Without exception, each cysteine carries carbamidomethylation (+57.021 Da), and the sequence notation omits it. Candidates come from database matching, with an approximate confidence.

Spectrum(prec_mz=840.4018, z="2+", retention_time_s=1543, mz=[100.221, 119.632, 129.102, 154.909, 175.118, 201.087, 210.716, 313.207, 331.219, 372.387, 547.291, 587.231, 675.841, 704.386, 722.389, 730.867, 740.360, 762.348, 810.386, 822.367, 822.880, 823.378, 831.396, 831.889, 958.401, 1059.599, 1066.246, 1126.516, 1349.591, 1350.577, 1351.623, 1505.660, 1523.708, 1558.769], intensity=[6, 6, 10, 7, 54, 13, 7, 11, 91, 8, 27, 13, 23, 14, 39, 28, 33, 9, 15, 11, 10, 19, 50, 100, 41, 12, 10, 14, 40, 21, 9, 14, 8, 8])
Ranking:
1. AEEQEKQDYLDRR | firm
Elemental formula: C69H110N22O27 | Monoisotopic mass: 1678.7911 Da | Mass error: -1.2 ppm | Intensity explained: 72% | Bonds covered: 6 of 12 | Neutral mass: 1678.789 Da | Residues the ladder does not order: A1-E2, Q4-E5, K6-D8, Y9-D11
Explained peaks: 175.118 (y1); 201.087 (b2); 313.207 (y2-H2O); 331.219 (y2); 547.291 (y8²⁺); 587.231 (b5); 675.841 (y10²⁺); 704.386 (y5-H2O); 722.389 (y5); 740.360 (y11²⁺); 831.396 (prec-H2O²⁺); 831.889 (prec-NH3²⁺); 958.401 (b8); 1349.591 (b11); 1505.660 (b12)

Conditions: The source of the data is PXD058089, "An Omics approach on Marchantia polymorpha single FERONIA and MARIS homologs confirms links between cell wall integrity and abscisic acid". The sample material stems from Marchantia polymorpha. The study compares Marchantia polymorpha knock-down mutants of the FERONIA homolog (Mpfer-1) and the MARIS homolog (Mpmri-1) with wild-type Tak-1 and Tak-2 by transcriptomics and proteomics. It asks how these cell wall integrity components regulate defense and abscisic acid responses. Conditions of this sample: run type: fraction series; material: thallus with rhizoids; pooled conditions: Tak-1, Tak-2, Mpfer-1, Mpmri-1; extract: strong cation exchange fractionation; fraction: SCX fraction 8. The protein sample was treated with trypsin for digestion. Acquisition: HCD on Q Exactive Plus.